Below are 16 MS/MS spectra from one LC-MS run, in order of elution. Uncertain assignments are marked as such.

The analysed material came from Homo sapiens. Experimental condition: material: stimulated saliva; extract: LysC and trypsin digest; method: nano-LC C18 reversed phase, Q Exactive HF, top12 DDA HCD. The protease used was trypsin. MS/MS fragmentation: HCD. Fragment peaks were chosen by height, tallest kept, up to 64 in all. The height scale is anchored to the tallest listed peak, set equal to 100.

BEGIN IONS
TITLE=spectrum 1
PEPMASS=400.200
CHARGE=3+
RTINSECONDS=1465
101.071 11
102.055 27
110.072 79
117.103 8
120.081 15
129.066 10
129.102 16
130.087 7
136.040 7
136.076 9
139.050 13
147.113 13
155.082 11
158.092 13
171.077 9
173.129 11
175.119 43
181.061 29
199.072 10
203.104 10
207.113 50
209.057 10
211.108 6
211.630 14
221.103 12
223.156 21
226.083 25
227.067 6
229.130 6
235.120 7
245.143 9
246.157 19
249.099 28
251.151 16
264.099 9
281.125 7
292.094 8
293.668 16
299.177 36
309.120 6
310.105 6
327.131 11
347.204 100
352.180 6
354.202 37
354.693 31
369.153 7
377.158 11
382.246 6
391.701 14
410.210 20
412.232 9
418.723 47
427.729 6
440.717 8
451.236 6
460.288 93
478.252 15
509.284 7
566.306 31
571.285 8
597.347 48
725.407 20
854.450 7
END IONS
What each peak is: 101.071 imm Q, 102.055 a(1), 110.072 imm H, 158.092 y(1)-NH3, 175.119 y(1), 223.156 internal HI-CO, 226.083 b(2)-H2O, 227.067 b(2)-NH3, 229.130 y(2)-NH3, 246.157 y(2), 251.151 internal HI, 299.177 y(5)++, 327.131 b(3)-H2O, 347.204 y(3), 354.202 y(6)-H2O++, 354.693 y(6)-NH3++, 418.723 y(7)-H2O++, 427.729 y(7)++, 460.288 y(4), 478.252 y(8)++, 597.347 y(5), 725.407 y(6), 854.450 y(7)
Sequence: ENTQ(+0.98)QHITAR, secure, 98%
Modifications: deamidation on Q4; Monoisotopic mass: 1197.5738 Da; Measured neutral mass: 1197.578 Da

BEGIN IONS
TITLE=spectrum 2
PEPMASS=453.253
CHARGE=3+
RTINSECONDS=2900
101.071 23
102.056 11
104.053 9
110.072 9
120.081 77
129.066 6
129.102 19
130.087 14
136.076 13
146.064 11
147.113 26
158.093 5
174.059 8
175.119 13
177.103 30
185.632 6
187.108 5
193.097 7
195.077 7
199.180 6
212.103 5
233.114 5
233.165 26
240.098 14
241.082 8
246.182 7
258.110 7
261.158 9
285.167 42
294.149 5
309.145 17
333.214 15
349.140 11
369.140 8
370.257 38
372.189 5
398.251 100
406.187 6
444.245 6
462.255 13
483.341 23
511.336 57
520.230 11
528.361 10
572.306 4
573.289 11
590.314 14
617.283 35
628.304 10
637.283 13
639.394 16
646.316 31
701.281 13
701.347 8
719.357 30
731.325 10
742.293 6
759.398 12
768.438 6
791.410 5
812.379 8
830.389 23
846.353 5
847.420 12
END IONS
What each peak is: 101.071 imm Q, 102.056 imm E, 129.102 y(1)-H2O, 130.087 y(1)-NH3, 147.113 y(1), 187.108 internal SV, 240.098 internal QE-H2O, 246.182 y(2), 258.110 internal QE, 285.167 b(2), 333.214 y(3), 370.257 a(3), 398.251 b(3), 444.245 y(4)-H2O, 462.255 y(4), 483.341 a(4), 511.336 b(4), 572.306 y(5)-H2O, 573.289 y(5)-NH3, 590.314 y(5), 639.394 b(5), 701.347 y(6)-H2O, 719.357 y(6), 768.438 b(6), 830.389 y(7)-NH3, 847.420 y(7)
Sequence: RQLLQEQESVK, secure, 99%
Modifications: none; Monoisotopic mass: 1356.7361 Da; Measured neutral mass: 1356.737 Da

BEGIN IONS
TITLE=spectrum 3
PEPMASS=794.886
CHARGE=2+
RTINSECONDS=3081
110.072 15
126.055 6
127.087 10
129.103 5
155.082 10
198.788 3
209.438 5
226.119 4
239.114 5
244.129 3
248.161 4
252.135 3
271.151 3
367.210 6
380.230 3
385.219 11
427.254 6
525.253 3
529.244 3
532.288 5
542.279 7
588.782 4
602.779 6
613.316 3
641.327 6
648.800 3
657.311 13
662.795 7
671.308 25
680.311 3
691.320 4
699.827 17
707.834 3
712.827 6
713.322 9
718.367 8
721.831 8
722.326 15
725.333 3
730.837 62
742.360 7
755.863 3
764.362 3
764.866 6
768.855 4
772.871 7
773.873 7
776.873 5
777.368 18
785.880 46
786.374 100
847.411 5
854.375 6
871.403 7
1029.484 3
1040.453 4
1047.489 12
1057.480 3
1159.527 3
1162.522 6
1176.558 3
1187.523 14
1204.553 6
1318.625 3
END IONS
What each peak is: 110.072 imm H, 129.103 y(1)-H2O, 239.114 internal HT, 248.161 y(2), 271.151 b(2), 367.210 y(3)-H2O, 385.219 y(3), 427.254 b(3), 525.253 b(4)-NH3, 529.244 b(8)++, 532.288 y(4), 542.279 b(4), 602.779 b(9)++, 613.316 b(5), 662.795 b(10)-NH3++, 671.308 b(10)++, 712.827 b(11)-H2O++, 713.322 b(11)-NH3++, 718.367 y(5), 721.831 b(11)++, 725.333 b(6)-NH3, 742.360 b(6), 785.880 parent-H2O++, 786.374 parent-NH3++, 847.411 y(6), 854.375 b(7)-NH3, 871.403 b(7), 1029.484 y(8)-H2O, 1040.453 b(8)-NH3, 1047.489 y(8), 1057.480 b(8), 1162.522 y(9), 1176.558 a(9), 1187.523 b(9)-NH3, 1204.553 b(9), 1318.625 y(10)
Sequence: NRRDAEEWFHTK, secure, 99%
Modifications: none; Monoisotopic mass: 1587.7542 Da; Measured neutral mass: 1587.757 Da

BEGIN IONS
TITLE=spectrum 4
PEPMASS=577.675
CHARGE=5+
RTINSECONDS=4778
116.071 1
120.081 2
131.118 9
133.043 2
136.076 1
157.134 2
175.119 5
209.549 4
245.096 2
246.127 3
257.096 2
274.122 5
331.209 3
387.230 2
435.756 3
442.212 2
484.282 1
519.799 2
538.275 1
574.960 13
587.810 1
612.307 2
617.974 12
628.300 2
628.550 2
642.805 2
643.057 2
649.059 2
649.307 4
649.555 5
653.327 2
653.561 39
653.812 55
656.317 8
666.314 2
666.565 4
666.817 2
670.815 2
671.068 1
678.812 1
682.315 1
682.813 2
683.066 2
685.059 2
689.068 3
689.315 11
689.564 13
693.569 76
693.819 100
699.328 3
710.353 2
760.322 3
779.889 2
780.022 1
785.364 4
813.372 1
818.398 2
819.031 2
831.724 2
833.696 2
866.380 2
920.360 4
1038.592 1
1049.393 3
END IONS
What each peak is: 120.081 imm F, 133.043 imm C(cam), 175.119 y(1), 246.127 a(2), 274.122 b(2), 331.209 y(3), 538.275 y(9)++, 574.960 y(14)+++, 587.810 y(10)++, 617.974 y(15)+++, 653.327 y(11)++, 656.317 y(16)+++, 699.328 y(17)+++, 710.353 y(12)++, 779.889 y(13)-NH3++, 785.364 y(20)+++, 818.398 y(7), 819.031 b(20)+++
Sequence: LC(+57.02)TRSGNEDEFRNMVTRC(+57.02)NNVGVR, secure, 99%
Modifications: carbamidomethylation on C2 and carbamidomethylation on C18; Monoisotopic mass: 2883.3287 Da; Measured neutral mass: 2883.339 Da

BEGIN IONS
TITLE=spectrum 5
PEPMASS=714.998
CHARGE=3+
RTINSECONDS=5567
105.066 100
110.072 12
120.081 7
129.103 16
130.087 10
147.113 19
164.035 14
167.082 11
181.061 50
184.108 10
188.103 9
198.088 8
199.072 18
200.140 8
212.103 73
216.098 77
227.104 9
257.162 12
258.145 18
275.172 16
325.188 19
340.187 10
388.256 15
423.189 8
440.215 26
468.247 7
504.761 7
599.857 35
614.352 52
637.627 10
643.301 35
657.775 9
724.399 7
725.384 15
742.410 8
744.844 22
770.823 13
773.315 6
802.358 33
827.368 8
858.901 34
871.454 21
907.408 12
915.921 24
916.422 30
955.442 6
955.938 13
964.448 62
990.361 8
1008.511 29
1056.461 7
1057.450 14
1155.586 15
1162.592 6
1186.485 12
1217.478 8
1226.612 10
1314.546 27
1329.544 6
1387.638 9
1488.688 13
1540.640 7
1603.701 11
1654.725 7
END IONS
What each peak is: 110.072 imm H, 120.081 imm F, 129.103 y(1)-H2O, 130.087 y(1)-NH3, 147.113 y(1), 188.103 a(2), 198.088 b(2)-H2O, 199.072 b(2)-NH3, 216.098 b(2), 257.162 y(2)-H2O, 258.145 y(2)-NH3, 275.172 y(2), 340.187 internal PEL, 388.256 y(3), 468.247 internal QPEL, 504.761 y(8)++, 614.352 y(5), 643.301 y(16)+++, 724.399 y(6)-H2O, 725.384 y(6)-NH3, 742.410 y(6), 871.454 y(7), 907.408 y(15)-NH3++, 915.921 y(15)++, 916.422 y(15)++ M+1, 955.442 y(16)-H2O++, 955.938 y(16)-NH3++, 964.448 y(16)++, 1008.511 y(8), 1155.586 y(9), 1226.612 y(10)
Sequence: SQPN(+0.98)LDTC(+57.02)AFHEQPELQK, secure, 99%
Modifications: deamidation on N4 and carbamidomethylation on C8; Monoisotopic mass: 2141.9688 Da; Measured neutral mass: 2141.972 Da

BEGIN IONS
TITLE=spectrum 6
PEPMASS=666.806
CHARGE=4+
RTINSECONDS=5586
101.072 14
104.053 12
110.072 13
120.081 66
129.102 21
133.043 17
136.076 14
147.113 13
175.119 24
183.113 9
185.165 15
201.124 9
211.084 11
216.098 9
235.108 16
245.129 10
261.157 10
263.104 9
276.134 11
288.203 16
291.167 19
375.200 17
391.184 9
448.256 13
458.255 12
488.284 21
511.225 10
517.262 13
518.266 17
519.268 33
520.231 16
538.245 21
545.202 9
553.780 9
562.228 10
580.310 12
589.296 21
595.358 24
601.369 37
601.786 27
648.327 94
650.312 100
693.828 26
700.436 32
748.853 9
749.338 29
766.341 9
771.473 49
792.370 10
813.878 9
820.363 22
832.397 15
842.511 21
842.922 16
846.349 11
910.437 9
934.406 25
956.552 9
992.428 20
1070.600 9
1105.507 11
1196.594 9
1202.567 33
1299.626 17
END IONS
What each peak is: 101.072 imm Q, 104.053 imm M, 110.072 imm H, 133.043 imm C(cam), 136.076 imm Y, 175.119 y(1), 288.203 y(2), 458.255 b(4), 511.225 b(9)++, 545.202 internal HDYE, 580.310 y(4), 589.296 b(5), 601.786 y(9)++, 650.312 y(10)++, 693.828 y(11)++, 748.853 y(12)-H2O++, 792.370 a(7), 820.363 b(7), 832.397 y(6), 934.406 b(8), 992.428 y(7), 1105.507 y(8), 1202.567 y(9), 1299.626 y(10)
Sequence: MRGLMC(+57.02)ANSQQSPPLC(+57.02)HDYELR at M+1, probable, 85%
Modifications: carbamidomethylation on C6 and carbamidomethylation on C16; Monoisotopic mass: 2662.1873 Da; Measured neutral mass: 2663.195 Da (M+1 peak)

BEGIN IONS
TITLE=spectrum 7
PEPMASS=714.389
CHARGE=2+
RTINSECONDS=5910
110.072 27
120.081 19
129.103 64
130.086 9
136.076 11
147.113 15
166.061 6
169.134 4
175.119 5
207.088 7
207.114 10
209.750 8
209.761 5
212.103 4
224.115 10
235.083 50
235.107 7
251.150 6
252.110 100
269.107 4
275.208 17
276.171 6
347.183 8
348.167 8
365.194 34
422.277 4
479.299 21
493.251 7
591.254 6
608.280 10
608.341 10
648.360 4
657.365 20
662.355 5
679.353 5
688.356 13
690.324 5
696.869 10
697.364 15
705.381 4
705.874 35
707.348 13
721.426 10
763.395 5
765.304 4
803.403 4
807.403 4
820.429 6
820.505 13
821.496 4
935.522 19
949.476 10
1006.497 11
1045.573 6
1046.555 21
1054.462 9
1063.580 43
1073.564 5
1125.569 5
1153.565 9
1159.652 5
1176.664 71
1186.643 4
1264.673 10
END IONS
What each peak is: 110.072 imm H, 120.081 imm F, 129.103 y(1)-H2O, 130.086 y(1)-NH3, 147.113 y(1), 224.115 a(2), 235.083 b(2)-NH3, 251.150 internal HL, 252.110 b(2), 275.208 y(2), 276.171 internal FK, 347.183 b(3)-H2O, 348.167 b(3)-NH3, 365.194 b(3), 422.277 y(3), 479.299 y(4), 493.251 b(4), 591.254 b(5)-NH3, 608.280 b(5), 608.341 y(5), 648.360 y(11)-H2O++, 657.365 y(11)++, 679.353 a(6), 690.324 b(6)-NH3, 705.381 parent-H2O++, 705.874 parent-NH3++, 707.348 b(6), 721.426 y(6), 803.403 b(7)-NH3, 820.429 b(7), 935.522 y(8), 949.476 b(8), 1006.497 b(9), 1045.573 y(9)-H2O, 1046.555 y(9)-NH3, 1063.580 y(9), 1125.569 a(10), 1153.565 b(10), 1176.664 y(10)
Sequence: NHLQDVLEGFKK, secure, 99%
Modifications: none; Monoisotopic mass: 1426.7569 Da; Measured neutral mass: 1426.763 Da

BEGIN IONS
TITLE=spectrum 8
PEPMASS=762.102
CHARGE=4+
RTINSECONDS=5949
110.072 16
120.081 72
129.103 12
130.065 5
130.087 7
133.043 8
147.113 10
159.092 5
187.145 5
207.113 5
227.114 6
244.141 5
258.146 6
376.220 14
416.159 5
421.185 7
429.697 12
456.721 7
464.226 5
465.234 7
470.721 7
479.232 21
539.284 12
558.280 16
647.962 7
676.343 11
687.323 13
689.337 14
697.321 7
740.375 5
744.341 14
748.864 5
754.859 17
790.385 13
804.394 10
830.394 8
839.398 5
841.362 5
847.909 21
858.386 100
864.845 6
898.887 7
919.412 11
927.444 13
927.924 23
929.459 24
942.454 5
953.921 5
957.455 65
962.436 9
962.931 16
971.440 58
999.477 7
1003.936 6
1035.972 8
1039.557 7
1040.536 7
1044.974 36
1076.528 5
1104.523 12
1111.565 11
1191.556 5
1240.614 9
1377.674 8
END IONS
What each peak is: 110.072 imm H, 120.081 imm F, 129.103 y(1)-H2O, 130.087 y(1)-NH3, 133.043 imm C(cam), 147.113 y(1), 159.092 imm W, 227.114 b(2)-NH3, 244.141 b(2), 258.146 y(2)-NH3, 376.220 y(3), 421.185 b(7)-NH3++, 429.697 b(7)++, 464.226 y(7)++, 470.721 b(8)-NH3++, 479.232 b(8)++, 539.284 y(4), 558.280 b(4), 647.962 y(16)+++, 676.343 y(5), 687.323 b(5), 689.337 y(11)++, 744.341 b(6), 754.859 y(12)++, 790.385 y(6), 804.394 y(13)++, 830.394 a(7), 839.398 y(14)-NH3++, 841.362 b(7)-NH3, 847.909 y(14)++, 858.386 b(7), 919.412 y(15)-NH3++, 927.444 y(7), 927.924 y(15)++, 929.459 a(8), 957.455 b(8), 962.436 y(16)-H2O++, 962.931 y(16)-NH3++, 971.440 y(16)++, 1035.972 y(17)-H2O++, 1040.536 y(8), 1044.974 y(17)++, 1076.528 a(9), 1104.523 b(9), 1111.565 y(9), 1191.556 b(10), 1240.614 y(10), 1377.674 y(11)
Sequence: SRWQEGNVFSC(+57.02)SVMHEALHNHYTQK, favoured, 70% / SRWQQ(+0.98)GNVFSC(+57.02)SVMHEALHNHYTQK, outside chance, 20%
The fragments do not clearly separate these candidates.
Measured neutral mass: 3044.379 Da

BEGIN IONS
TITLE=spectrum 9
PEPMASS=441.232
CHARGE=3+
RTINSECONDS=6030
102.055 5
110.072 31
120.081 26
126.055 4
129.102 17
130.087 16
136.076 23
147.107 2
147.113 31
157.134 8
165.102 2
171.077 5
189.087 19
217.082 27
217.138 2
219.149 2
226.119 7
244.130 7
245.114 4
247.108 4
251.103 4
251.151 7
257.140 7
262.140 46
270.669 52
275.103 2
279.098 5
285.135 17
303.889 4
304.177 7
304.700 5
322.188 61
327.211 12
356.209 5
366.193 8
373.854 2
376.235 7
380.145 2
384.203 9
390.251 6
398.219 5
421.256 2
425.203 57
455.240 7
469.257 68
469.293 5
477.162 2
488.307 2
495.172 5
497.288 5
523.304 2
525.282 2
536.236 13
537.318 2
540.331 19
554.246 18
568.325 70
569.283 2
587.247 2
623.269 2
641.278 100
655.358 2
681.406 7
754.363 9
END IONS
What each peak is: 102.055 imm E, 110.072 imm H, 120.081 imm F, 129.102 y(1)-H2O, 130.087 y(1)-NH3, 136.076 imm Y, 147.113 y(1), 157.134 a(2), 189.087 internal SE-CO, 217.082 internal SE, 244.130 y(2)-H2O, 245.114 y(2)-NH3, 251.103 internal YN(+0.98)-CO, 251.151 internal LH, 257.140 internal HF-CO, 262.140 y(2), 279.098 internal YN(+0.98), 285.135 internal HF, 304.177 b(3)-H2O, 322.188 b(3), 380.145 internal SEY, 384.203 internal HFV, 398.219 internal LHF, 425.203 y(3), 469.257 b(4), 495.172 internal SEYN(+0.98), 497.288 internal LHFV, 536.236 y(4)-H2O, 540.331 a(5), 554.246 y(4), 568.325 b(5), 569.283 y(9)++, 623.269 y(5)-H2O, 641.278 y(5), 681.406 b(6), 754.363 y(6)
Sequence: ALHFVISEYN(+0.98)K, secure, 99%
Modifications: deamidation on N10; Monoisotopic mass: 1320.6714 Da; Measured neutral mass: 1320.674 Da

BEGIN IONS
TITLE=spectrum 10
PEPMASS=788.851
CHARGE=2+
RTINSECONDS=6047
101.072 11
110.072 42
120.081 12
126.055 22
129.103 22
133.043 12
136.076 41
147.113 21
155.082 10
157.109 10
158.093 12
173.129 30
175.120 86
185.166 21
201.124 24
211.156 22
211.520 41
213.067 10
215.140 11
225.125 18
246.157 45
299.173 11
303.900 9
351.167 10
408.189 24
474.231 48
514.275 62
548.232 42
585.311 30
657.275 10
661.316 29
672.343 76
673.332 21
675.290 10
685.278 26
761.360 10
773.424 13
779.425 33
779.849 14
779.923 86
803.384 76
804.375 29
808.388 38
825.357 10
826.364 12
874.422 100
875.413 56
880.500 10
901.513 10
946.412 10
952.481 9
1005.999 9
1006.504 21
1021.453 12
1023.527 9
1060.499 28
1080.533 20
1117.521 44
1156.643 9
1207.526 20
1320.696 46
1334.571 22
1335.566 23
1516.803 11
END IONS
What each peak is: 133.043 imm C(cam), 157.109 y(1)-H2O, 158.093 y(1)-NH3, 175.120 y(1), 215.140 a(2), 225.125 b(2)-H2O, 246.157 y(2), 514.275 y(5), 585.311 y(6), 672.343 y(7), 685.278 b(6)-H2O, 779.849 parent-H2O++, 803.384 y(8), 874.422 y(9), 1060.499 y(10), 1117.521 y(11), 1334.571 y(13), 1335.566 y(13) M+1
Sequence: Q(+0.98)LGC(+57.02)GWAMSAPGNAR, favoured, 75% / QLGC(+57.02)GWAMSAPGNAR at M+1, outside chance, 15%
Either deamidation, or the instrument picked a heavier isotope.
Measured neutral mass: 1575.687 Da

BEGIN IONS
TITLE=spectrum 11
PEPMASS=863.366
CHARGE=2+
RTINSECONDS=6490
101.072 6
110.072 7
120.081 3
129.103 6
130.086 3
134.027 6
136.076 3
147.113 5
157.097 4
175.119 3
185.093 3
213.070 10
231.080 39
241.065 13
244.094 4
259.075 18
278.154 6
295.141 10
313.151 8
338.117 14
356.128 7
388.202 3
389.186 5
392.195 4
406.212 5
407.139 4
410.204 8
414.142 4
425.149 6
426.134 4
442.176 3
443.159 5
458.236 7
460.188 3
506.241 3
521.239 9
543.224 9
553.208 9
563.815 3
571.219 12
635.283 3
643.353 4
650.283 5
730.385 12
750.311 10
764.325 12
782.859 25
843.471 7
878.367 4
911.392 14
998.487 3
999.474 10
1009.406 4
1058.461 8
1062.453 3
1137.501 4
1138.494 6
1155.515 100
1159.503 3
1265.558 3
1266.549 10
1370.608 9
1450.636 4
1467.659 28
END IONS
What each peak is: 101.072 imm Q, 120.081 imm F, 129.103 y(1)-H2O, 130.086 y(1)-NH3, 147.113 y(1), 157.097 internal PS-CO, 185.093 internal PS, 244.094 internal NE, 278.154 y(2), 295.141 internal PSQ-H2O, 313.151 internal PSQ, 388.202 y(3)-H2O, 389.186 y(3)-NH3, 392.195 internal PFF, 406.212 y(3), 410.204 internal PPSQ, 442.176 b(4), 506.241 internal PFFN, 521.239 y(4), 553.208 b(5)-NH3, 635.283 internal PFFNE, 650.283 y(5), 750.311 internal PFFNED, 764.325 y(6), 782.859 y(13)++, 911.392 y(7), 1058.461 y(8), 1137.501 y(9)-H2O, 1138.494 y(9)-NH3, 1155.515 y(9), 1265.558 y(10)-H2O, 1266.549 y(10)-NH3, 1370.608 y(11), 1450.636 y(12)-NH3, 1467.659 y(12)
Sequence: C(+57.02)PPSQPFFNEDQMK at M+1, probable, 90%
Modifications: carbamidomethylation on C1; Monoisotopic mass: 1723.7334 Da; Measured neutral mass: 1724.717 Da (M+1 peak)

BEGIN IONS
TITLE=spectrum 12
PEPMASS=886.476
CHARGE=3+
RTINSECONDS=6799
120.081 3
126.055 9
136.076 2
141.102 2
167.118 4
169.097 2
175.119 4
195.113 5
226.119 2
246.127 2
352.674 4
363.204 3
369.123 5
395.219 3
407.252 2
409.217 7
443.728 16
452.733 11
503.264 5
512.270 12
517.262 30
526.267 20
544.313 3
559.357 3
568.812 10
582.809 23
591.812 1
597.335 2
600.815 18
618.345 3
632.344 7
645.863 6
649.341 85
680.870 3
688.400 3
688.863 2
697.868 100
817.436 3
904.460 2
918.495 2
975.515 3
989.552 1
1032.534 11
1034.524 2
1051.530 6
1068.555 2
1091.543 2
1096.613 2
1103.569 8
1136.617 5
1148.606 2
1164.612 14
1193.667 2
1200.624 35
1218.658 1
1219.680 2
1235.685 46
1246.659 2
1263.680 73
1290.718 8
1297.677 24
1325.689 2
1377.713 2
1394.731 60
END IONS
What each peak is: 120.081 imm F, 141.102 internal PA-CO, 167.118 internal PP-CO, 169.097 internal PA, 175.119 y(1), 195.113 internal PP, 226.119 internal PAG, 352.674 b(5)++, 363.204 internal PPPA, 407.252 b(3), 409.217 b(6)++, 443.728 b(7)-H2O++, 452.733 b(7)++, 517.262 b(8)-H2O++, 526.267 b(8)++, 544.313 b(4), 559.357 y(5), 582.809 b(9)++, 591.812 y(12)-H2O++, 600.815 y(12)++, 632.344 b(10)++, 649.341 y(13)++, 680.870 b(11)++, 688.400 y(6), 688.863 y(14)-H2O++, 697.868 y(14)++, 904.460 b(7), 918.495 y(8), 975.515 y(9), 1032.534 y(10), 1051.530 b(8), 1103.569 y(11), 1136.617 a(9), 1164.612 b(9), 1200.624 y(12), 1235.685 a(10), 1246.659 b(10)-NH3, 1263.680 b(10), 1297.677 y(13), 1377.713 y(14)-NH3, 1394.731 y(14)
Sequence: RHLHC(+57.02)ISFLVPPPAGGTEEVATIR, secure, 99%
Modifications: carbamidomethylation on C5; Monoisotopic mass: 2656.3908 Da; Measured neutral mass: 2656.406 Da

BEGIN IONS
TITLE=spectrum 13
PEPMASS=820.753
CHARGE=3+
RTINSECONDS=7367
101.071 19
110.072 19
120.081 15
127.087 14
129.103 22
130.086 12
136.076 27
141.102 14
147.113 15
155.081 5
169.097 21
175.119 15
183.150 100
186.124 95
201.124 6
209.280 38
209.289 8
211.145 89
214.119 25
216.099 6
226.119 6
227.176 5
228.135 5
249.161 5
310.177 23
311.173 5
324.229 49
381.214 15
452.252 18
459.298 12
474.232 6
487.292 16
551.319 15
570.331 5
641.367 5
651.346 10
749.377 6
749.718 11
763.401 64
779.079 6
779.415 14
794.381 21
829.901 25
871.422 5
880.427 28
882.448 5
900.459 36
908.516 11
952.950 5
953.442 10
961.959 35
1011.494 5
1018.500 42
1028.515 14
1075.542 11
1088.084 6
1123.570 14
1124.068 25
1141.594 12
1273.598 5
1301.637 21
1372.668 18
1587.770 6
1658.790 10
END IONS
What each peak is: 101.071 imm Q, 110.072 imm H, 129.103 y(1)-H2O, 130.086 y(1)-NH3, 136.076 imm Y, 147.113 y(1), 183.150 internal PI-CO, 186.124 a(2), 211.145 internal PI, 214.119 b(2), 216.099 internal SQ, 227.176 internal IL, 310.177 y(2), 311.173 b(3), 324.229 internal PIL, 381.214 y(3), 452.252 y(4), 487.292 internal PILY, 551.319 y(5), 749.377 y(20)+++, 749.718 y(20)+++ M+1, 763.401 y(7), 794.381 y(14)++, 829.901 y(15)++, 871.422 y(16)-H2O++, 880.427 y(16)++, 882.448 y(8)-H2O, 900.459 y(8), 952.950 y(17)-H2O++, 953.442 y(17)-NH3++, 961.959 y(17)++, 1011.494 y(9)-NH3, 1018.500 y(18)++, 1028.515 y(9), 1075.542 b(20)++, 1123.570 y(20)++, 1124.068 y(20)++ M+1, 1141.594 y(10), 1301.637 y(11), 1372.668 y(12), 1587.770 y(14), 1658.790 y(15)
Sequence: NVPILYTASQAC(+57.02)LQHPDVAAYK at M+1, probable, 90%
Modifications: carbamidomethylation on C12; Monoisotopic mass: 2458.2315 Da; Measured neutral mass: 2459.237 Da (M+1 peak)

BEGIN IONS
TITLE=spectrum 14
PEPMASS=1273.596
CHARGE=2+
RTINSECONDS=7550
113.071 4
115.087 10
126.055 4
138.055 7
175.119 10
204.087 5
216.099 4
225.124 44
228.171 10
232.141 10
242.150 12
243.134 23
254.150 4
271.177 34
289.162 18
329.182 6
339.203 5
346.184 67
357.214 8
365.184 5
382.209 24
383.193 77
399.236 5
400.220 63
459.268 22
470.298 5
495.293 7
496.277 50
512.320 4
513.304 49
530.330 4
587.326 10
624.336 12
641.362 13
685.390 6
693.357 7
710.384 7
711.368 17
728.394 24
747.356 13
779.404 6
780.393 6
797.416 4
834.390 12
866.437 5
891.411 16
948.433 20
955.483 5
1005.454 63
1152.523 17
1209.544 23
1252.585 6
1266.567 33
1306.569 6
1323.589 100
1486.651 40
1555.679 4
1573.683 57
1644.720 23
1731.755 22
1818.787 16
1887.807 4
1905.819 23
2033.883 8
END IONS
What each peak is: 175.119 y(1), 216.099 internal QS, 232.141 y(2), 242.150 internal LQ, 289.162 y(3), 329.182 internal LQS, 346.184 y(4), 459.268 y(5), 587.326 y(6), 747.356 y(7), 834.390 y(8), 891.411 y(9), 948.433 y(10), 1005.454 y(11), 1152.523 y(12), 1209.544 y(13), 1266.567 y(14), 1306.569 y(15)-NH3, 1323.589 y(15), 1486.651 y(16), 1555.679 y(17)-H2O, 1573.683 y(17), 1644.720 y(18), 1731.755 y(19), 1818.787 y(20), 1887.807 y(21)-H2O, 1905.819 y(21), 2033.883 y(22)
Sequence: (+43.01)-SLRLQSSSASYGGGFGGGSC(+57.02)QLGGGR, secure, 99%
Modifications: carbamylation on the N-terminus and carbamidomethylation on C20; Monoisotopic mass: 2545.1728 Da; Measured neutral mass: 2545.177 Da

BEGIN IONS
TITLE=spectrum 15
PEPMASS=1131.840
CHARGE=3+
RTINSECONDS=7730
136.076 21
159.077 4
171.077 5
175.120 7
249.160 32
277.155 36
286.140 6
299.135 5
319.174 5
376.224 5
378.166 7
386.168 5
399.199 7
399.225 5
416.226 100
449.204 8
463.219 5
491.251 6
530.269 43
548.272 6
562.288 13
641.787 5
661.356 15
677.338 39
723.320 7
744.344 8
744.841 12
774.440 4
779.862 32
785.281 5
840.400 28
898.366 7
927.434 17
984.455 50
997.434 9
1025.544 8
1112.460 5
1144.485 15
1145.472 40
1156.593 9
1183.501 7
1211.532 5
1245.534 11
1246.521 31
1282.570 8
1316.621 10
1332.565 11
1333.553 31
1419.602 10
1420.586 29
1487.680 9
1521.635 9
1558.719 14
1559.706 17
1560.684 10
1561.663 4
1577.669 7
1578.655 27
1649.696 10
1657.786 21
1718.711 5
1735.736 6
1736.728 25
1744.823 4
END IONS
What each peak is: 136.076 imm Y, 159.077 internal SA, 175.120 y(1), 249.160 a(2), 277.155 b(2), 286.140 internal VDA, 319.174 y(3), 376.224 b(3), 378.166 internal YVD, 399.199 y(4)-NH3, 399.225 internal DAVI, 416.226 y(4), 449.204 internal YVDA, 491.251 b(4), 530.269 y(5), 562.288 b(5), 661.356 b(6), 677.338 y(6), 744.344 b(13)++, 744.841 b(13)++ M+1, 774.440 b(7), 779.862 b(14)++, 840.400 y(7), 927.434 y(8), 984.455 y(9), 1025.544 b(9), 1144.485 y(10), 1156.593 b(10), 1245.534 y(11), 1316.621 b(11), 1332.565 y(12), 1419.602 y(13), 1487.680 b(13), 1558.719 b(14), 1577.669 y(15), 1657.786 b(15), 1718.711 y(17)-NH3, 1735.736 y(17), 1736.728 y(17) M+1, 1744.823 b(16)
Sequence: IYVDAVINHMC(+57.02)GNAVSAGTSSTC(+57.02)GSYFNPGSR at M+1, probable, 90%
Modifications: carbamidomethylation on C11 and carbamidomethylation on C23; Monoisotopic mass: 3391.5020 Da; Measured neutral mass: 3392.498 Da (M+1 peak)

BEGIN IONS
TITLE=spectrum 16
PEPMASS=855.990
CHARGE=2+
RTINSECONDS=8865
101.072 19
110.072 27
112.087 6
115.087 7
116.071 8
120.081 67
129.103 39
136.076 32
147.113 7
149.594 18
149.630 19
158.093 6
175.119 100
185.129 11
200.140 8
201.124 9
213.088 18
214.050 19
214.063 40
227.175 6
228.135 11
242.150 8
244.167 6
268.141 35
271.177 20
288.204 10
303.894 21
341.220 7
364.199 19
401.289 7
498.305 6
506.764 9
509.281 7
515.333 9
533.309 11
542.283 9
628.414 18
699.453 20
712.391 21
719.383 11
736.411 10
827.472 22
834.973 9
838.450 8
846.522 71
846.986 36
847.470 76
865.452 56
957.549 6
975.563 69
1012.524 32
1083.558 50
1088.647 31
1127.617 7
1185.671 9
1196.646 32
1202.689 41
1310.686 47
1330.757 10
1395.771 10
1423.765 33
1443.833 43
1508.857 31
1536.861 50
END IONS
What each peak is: 101.072 imm Q, 112.087 imm R-NH3, 120.081 imm F, 158.093 y(1)-NH3, 175.119 y(1), 185.129 internal AL, 200.140 internal NL-CO, 227.175 internal LL, 228.135 internal NL, 242.150 internal LQ, 268.141 b(2), 271.177 y(2)-NH3, 288.204 y(2), 341.220 internal LNL, 364.199 b(3)-NH3, 401.289 y(3), 498.305 y(4)-NH3, 506.764 b(8)++, 509.281 b(4), 515.333 y(4), 542.283 b(9)++, 628.414 y(5), 699.453 y(6), 712.391 b(12)++, 719.383 b(6)-NH3, 736.411 b(6), 846.522 y(7), 846.986 parent-H2O++, 847.470 parent-NH3++, 865.452 b(7), 957.549 y(8)-H2O, 975.563 y(8), 1012.524 b(8), 1083.558 b(9), 1088.647 y(9), 1185.671 y(10)-NH3, 1196.646 b(10), 1202.689 y(10), 1310.686 b(11), 1330.757 y(11), 1395.771 a(12), 1423.765 b(12), 1443.833 y(12), 1508.857 a(13), 1536.861 b(13)
Sequence: (-17.03)-QRLQNLEFALNLLR, secure, 99%
Modifications: cyclisation to pyroglutamate on the N-terminus; Monoisotopic mass: 1709.9577 Da; Measured neutral mass: 1709.965 Da